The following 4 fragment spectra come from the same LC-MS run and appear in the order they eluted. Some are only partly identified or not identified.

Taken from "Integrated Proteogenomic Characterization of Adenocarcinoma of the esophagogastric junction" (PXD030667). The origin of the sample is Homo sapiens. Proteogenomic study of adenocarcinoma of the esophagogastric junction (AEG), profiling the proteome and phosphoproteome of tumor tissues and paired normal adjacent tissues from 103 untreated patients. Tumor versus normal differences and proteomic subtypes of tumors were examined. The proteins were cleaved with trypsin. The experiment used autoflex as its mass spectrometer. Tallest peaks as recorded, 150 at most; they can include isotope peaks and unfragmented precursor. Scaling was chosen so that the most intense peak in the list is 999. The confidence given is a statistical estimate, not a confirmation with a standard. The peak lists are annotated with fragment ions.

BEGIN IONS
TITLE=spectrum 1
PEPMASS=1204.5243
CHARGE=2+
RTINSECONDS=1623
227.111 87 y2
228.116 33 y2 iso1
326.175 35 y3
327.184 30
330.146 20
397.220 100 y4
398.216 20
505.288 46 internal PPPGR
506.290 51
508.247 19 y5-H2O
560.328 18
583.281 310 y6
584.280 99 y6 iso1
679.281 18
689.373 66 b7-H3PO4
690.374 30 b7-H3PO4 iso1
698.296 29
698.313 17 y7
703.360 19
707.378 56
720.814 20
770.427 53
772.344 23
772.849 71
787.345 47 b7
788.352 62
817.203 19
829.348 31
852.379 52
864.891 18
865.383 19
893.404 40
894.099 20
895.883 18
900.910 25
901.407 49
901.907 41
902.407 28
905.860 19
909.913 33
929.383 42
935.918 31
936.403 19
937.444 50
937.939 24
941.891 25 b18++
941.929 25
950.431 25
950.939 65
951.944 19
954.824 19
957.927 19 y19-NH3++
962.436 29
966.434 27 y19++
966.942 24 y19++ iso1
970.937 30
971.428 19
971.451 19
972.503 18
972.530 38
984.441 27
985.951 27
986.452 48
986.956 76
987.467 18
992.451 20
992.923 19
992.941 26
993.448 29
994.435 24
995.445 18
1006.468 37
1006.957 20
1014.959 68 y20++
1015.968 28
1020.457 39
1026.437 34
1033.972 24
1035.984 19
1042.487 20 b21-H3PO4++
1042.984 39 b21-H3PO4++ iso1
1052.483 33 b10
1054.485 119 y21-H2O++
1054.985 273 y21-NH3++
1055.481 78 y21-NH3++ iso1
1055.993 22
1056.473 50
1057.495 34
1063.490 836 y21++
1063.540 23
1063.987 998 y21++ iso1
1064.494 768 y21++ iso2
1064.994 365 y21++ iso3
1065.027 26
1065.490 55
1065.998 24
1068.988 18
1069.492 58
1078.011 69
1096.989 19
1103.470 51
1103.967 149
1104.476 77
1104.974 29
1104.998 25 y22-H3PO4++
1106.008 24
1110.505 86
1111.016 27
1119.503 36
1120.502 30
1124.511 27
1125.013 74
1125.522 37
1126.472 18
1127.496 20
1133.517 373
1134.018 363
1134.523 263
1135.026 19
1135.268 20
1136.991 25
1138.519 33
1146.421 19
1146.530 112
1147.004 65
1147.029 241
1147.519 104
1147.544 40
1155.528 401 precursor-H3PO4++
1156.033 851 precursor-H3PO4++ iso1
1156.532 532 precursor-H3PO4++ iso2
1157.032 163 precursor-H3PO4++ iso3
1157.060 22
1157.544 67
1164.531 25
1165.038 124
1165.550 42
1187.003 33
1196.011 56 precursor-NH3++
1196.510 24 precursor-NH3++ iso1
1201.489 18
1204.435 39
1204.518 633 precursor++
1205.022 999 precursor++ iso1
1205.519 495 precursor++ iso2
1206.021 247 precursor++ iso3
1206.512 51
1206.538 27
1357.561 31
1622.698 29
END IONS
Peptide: TT(ph)PPPGRPPAPSSEEEDGEAVAH
Estimated confidence: 60%
Other possibilities: T(ph)TPPPGRPPAPSSEEEDGEAVAH [30%]
The fragments leave the site open.

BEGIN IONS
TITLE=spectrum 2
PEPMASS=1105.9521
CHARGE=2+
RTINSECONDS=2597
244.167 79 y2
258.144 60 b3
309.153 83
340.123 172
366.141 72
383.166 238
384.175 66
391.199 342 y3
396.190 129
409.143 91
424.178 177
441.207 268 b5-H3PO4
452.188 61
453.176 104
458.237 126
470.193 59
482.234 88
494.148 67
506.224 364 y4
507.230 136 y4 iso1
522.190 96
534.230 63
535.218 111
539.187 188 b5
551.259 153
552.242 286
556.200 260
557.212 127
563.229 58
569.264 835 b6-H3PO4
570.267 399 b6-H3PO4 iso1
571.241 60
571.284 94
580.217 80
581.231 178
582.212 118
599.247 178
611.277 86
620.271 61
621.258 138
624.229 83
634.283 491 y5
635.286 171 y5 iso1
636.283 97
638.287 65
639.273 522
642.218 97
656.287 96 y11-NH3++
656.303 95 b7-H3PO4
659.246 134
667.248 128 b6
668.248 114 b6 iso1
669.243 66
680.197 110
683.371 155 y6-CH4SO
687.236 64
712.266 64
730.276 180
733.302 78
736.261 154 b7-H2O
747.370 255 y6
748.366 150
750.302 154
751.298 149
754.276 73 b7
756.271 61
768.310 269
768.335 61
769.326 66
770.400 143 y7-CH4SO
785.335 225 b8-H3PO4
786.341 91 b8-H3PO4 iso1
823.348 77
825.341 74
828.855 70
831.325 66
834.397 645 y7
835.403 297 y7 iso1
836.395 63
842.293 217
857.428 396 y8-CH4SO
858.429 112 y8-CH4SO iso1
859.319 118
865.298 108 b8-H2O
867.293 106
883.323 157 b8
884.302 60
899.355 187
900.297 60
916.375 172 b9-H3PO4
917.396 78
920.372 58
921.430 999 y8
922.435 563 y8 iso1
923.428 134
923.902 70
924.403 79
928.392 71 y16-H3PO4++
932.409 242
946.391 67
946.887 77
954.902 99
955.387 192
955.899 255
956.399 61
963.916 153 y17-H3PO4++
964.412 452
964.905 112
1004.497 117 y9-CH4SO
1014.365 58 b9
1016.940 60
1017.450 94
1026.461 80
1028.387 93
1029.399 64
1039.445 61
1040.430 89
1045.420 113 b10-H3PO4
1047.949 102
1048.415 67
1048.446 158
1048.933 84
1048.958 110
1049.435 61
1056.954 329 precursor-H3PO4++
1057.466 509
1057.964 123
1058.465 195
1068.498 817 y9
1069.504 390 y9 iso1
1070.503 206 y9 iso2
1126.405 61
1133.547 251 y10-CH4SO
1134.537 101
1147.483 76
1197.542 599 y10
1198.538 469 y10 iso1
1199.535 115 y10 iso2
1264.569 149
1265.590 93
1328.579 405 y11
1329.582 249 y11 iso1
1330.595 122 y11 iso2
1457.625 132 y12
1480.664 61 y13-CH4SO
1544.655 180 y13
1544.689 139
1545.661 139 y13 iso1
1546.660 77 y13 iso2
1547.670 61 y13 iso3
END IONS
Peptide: SVAS(ph)NQSEMEFSSLQDM(ox)PK
Estimated confidence: 90%
Other possibilities: S(ph)VASNQSEMEFSSLQDM(ox)PK [5%]
The fragments leave the site open.
Modifications: phosphorylation on S4 and oxidation on M17
Molecular formula: C87H140N23O38PS2
Bond coverage: 14 of 18
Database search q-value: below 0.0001

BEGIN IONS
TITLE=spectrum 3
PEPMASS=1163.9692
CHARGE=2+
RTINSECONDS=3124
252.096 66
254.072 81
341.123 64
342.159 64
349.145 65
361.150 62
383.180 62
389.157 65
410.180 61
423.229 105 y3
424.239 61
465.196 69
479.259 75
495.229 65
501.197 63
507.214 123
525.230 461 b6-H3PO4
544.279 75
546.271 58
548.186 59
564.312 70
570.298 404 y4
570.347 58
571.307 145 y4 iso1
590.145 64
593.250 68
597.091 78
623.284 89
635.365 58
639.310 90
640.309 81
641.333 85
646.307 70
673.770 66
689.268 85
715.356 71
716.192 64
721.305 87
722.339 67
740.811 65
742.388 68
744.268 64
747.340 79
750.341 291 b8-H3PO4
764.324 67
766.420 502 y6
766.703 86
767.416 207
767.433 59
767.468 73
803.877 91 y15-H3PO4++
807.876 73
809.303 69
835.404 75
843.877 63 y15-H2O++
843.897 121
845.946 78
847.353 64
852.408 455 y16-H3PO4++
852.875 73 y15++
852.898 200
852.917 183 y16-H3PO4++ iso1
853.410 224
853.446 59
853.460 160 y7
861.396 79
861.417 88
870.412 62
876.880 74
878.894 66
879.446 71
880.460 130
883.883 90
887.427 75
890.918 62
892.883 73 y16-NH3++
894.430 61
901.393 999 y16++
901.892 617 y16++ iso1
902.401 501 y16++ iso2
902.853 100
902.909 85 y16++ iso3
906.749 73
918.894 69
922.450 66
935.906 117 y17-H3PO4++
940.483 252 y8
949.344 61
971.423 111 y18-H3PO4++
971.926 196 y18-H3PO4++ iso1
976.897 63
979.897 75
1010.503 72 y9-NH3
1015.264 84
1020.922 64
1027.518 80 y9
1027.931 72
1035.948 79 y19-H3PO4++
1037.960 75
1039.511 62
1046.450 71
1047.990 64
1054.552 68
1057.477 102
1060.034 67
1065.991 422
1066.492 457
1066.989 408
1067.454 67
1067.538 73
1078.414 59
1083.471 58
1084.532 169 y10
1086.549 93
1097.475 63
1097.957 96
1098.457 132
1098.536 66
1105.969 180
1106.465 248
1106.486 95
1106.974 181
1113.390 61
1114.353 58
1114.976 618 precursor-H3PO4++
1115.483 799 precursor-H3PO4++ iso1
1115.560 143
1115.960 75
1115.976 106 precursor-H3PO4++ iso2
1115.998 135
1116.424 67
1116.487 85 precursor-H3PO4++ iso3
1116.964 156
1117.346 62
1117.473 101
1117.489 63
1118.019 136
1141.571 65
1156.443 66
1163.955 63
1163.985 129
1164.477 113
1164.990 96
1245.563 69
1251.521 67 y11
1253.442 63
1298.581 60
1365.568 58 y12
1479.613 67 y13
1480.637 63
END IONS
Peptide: GTEAS(ph)PPQNNS(ph)GSSSPVFTFR
Estimated confidence: 98%
Modifications: phosphorylation on S5 and phosphorylation on S11
Molecular formula: C92H141N27O40P2
Bond coverage: 12 of 20

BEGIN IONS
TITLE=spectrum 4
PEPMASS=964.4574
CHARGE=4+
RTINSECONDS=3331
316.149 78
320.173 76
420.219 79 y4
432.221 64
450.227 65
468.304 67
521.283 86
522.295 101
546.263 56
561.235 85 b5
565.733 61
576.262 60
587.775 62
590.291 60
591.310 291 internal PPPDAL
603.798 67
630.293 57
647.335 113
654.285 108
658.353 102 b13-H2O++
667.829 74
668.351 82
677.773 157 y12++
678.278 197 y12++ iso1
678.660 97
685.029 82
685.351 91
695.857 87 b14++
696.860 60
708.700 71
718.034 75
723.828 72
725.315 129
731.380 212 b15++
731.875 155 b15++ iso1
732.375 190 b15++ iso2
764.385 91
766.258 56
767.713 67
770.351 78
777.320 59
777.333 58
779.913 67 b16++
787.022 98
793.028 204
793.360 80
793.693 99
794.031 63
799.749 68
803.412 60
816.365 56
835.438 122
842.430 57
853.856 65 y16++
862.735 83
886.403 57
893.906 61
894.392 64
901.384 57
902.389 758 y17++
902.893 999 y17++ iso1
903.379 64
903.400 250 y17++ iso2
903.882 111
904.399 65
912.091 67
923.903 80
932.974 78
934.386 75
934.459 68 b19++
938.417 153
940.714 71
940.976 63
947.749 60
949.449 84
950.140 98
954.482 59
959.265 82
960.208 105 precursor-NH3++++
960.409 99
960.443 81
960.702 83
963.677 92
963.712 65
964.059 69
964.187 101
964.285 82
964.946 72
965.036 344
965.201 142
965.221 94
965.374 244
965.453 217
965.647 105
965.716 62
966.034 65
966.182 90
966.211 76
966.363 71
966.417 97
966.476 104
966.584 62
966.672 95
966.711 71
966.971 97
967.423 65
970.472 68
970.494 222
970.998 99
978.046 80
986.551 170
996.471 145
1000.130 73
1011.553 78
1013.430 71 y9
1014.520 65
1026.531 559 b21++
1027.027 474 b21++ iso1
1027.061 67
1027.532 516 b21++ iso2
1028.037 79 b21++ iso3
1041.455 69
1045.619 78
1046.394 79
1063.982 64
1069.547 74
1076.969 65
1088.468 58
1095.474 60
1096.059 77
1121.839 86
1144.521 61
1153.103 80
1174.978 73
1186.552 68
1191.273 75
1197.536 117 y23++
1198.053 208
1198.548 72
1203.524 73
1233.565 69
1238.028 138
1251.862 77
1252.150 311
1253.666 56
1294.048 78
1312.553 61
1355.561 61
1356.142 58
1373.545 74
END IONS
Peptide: KPPGT(ph)PPPSALPLGAPPPDALPPGPTPEDS(ph)PSLETGSR
Estimated confidence: 35%
Other possibilities: KPPGTPPPS(ph)ALPLGAPPPDALPPGPTPEDS(ph)PSLETGSR [30%]; KPPGT(ph)PPPSALPLGAPPPDALPPGPTPEDSPS(ph)LETGSR [10%]; KPPGTPPPS(ph)ALPLGAPPPDALPPGPTPEDSPS(ph)LETGSR [10%]
The fragments leave the site open.